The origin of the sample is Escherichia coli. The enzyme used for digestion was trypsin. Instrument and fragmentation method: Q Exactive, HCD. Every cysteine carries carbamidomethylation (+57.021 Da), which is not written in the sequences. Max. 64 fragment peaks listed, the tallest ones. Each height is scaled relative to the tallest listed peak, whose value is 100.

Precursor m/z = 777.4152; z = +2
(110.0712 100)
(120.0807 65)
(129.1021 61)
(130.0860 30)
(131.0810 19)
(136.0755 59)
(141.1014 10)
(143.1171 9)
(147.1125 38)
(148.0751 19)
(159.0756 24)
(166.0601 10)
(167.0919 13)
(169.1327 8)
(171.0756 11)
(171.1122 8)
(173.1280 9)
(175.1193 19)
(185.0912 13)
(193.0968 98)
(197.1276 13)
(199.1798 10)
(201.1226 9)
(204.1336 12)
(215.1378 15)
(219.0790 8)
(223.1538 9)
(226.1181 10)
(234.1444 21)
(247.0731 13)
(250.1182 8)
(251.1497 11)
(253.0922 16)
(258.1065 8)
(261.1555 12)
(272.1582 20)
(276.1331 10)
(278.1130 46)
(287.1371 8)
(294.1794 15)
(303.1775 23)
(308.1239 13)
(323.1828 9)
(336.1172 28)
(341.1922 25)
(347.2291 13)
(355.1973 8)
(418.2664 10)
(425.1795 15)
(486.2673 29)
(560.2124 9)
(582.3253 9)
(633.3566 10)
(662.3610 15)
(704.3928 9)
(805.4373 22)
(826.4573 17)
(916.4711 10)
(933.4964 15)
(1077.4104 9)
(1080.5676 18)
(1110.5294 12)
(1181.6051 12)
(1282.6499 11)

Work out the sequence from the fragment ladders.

For the precursor at m/z 777.4152 in charge state 2+, the neutral mass is 1552.816 Da.

y series | from C-terminus | start H2O + H+ (19.018):
y1 147.1125: +128.0947 = K
y2 234.1444: +87.0319 = S
y3 347.2291: +113.0847 = L/I
y4 418.2664: +71.0373 = A
y6 633.3566: +215.0902 = possibly N + T, or Q + S (order not shown)
y7 704.3928: +71.0362 = A
y8 805.4373: +101.0445 = T
y9 933.4964: +128.0591 = Q
y10 1080.5676: +147.0712 = F
y11 1181.6051: +101.0375 = T
y12 1282.6499: +101.0448 = T
Mass difference, last y ion to MH+: 271.17 = a gap that this step does not resolve

b series, read from the N-terminus, beginning at a proton (1.007):
b2 159.0756: +158.0683 = possibly A + S, or G + T (order not shown)
b3 272.1582: +113.0826 = L/I

The steps fix {158.0683}LTTFQTA{215.0902}ALSK, where a mass stands for residues that they leave open. Mass does not tell L from I, so L stands for either.

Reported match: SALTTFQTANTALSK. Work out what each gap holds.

Gap 158.0683 -> SA (158.069)
Gap 215.0902 -> NT (215.091)
The whole peptide comes to 1552.810 Da, against 1552.816 measured.

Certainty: very strong
Peak identities: Imm-F (120.08); y(1)-H2O (129.10); y(1)-NH3 (130.09); a(2) (131.08); y(1) (147.11); b(2) (159.08); y(2) (234.14); b(3) (272.16); y(3) (347.23); b(4)-H2O (355.20); y(4) (418.27); y(6) (633.36); y(7) (704.39); y(8) (805.44); y(9)-NH3 (916.47); y(9) (933.50); y(10) (1080.57); y(11) (1181.61); y(12) (1282.65)